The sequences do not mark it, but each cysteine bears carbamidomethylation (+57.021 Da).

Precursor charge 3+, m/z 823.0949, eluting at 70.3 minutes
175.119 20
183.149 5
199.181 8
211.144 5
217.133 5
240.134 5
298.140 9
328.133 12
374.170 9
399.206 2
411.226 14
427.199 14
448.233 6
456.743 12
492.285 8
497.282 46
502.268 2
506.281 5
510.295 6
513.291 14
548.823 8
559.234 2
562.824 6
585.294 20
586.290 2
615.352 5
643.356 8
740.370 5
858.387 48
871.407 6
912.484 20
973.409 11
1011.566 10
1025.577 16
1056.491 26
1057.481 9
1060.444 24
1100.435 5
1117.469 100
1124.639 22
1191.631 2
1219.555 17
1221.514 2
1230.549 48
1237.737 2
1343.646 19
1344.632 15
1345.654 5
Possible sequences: {"IPFEKPAELVIIGSDGSEHCLR": "99%"}
PTMs: only the fixed ones; Calculated monoisotopic mass: 2466.2577 Da; Precursor mass error: +2.1 ppm; Share of listed intensity explained: 67%; Residues the ladder does not order: I1-P2, F3-K5, P6-E8, G16-E18, C20-L21
Marked peaks:
175.119: y1
448.233: y3
585.294: y4
858.387: y7
973.409: y8
1060.444: y9
1117.469: y10
559.234: y10^2
1230.549: y11
1343.646: y12
211.144: b2
615.352: b5
912.484: b8
456.743: b8^2
1025.577: b9
513.291: b9^2
1124.639: b10
562.824: b10^2
1237.737: b11
1100.435: y10-17
183.149: a2
298.140: int(PAE)
374.170: int(PFE)
411.226: int(PAEL)
502.268: int(PFEK)
510.295: int(PAELV)

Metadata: Sampled organism(s): Arabidopsis thaliana. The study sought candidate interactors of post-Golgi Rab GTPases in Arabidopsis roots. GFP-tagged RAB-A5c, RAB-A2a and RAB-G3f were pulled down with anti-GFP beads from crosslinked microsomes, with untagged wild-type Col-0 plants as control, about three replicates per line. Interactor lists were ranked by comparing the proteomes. Conditions of this sample: strain: Col-0; material: roots; treatment: naphthyl acetic acid; dose: 5 µM; time: 3 days after treatment (17 days growth); medium: 0.3x Murashige and Skoog, 1% sucrose, liquid; extract: anti-GFP co-immunoprecipitation of crosslinked microsomes. Proteins were subjected to digestion with trypsin. The mass spectrometer used for acquisition was Q Exactive.